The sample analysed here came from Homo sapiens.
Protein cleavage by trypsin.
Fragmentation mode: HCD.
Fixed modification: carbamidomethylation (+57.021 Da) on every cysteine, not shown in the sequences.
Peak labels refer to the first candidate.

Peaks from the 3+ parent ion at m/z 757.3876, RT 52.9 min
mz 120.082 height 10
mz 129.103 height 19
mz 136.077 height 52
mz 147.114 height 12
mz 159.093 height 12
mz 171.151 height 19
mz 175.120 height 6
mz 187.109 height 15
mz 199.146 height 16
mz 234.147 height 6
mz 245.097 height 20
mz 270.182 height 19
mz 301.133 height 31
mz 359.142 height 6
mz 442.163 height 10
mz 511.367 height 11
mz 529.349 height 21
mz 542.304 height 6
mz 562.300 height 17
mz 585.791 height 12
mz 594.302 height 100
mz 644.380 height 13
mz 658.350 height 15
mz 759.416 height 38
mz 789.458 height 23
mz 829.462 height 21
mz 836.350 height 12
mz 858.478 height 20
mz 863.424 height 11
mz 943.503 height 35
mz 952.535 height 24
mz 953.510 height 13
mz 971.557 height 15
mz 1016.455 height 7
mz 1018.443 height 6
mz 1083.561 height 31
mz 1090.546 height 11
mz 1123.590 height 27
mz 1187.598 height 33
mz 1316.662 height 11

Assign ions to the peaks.
y1 at 175.120, y4 at 529.349, y5 at 644.380, y7 at 829.462, y8 at 943.503, y9 at 1090.546, y10 at 1187.598, y10++ at 594.302, b5 at 511.367, b7 at 789.458, b8 at 952.535, b9 at 1083.561, y10-CH4SO at 1123.590, y10-CH4SO++ at 562.300, y10-NH3++ at 585.791, internal VV-CO at 171.151, internal VV at 199.146, internal PM(ox) at 245.097, internal VVA at 270.182, internal PM(ox)N at 359.142, internal YDY at 442.163, Imm-Y at 136.077

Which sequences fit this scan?
KVVALYDYMPM(ox)NANDLQLR, probability 0.99

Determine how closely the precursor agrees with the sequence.
Calc. m/z 757.3818, error +7.7 ppm.

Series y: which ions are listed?
y1, y4, y5, y7, y8, y9 and y10.